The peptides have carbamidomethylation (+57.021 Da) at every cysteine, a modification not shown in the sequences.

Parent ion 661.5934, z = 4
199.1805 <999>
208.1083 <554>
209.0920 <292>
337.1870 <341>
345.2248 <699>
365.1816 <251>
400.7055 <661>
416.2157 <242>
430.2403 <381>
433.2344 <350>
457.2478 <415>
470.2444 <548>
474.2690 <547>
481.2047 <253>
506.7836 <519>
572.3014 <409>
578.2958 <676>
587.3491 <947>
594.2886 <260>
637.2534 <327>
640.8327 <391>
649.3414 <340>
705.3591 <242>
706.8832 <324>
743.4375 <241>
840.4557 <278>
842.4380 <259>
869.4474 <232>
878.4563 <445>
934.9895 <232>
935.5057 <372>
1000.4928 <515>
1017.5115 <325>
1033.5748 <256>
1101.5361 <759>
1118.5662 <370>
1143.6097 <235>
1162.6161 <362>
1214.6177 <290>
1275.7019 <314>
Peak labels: y3 +GIR = 345.2248, y4 +E = 474.2690, y5 +L = 587.3491, y7 +GV = 743.4375, y9 +CN = 1017.5115, y10 +T = 1118.5662, y4-NH3 = 457.2478, y8-NH3 = 840.4557, y9-NH3 = 1000.4928, y10-NH3 = 1101.5361, y11-NH3 = 1214.6177, b2-H2O = 208.1083, b2-NH3 = 209.0920, b4-NH3 = 365.1816, b6-H2O = 578.2958, b7-H2O = 649.3414
Matches:
1) QPGVVDAHLVMHQLTCNGVLEGIR (confidence 0.90)
Modified residues: only the fixed ones; Bonds covered: 6 of 23

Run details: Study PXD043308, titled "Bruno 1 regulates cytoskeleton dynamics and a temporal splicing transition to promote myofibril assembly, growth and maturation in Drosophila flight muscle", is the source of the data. Biological source: Drosophila melanogaster. The sample: material: flight muscle. Digested with trypsin. Mass spectrometer Q Exactive HF, fragmentation HCD.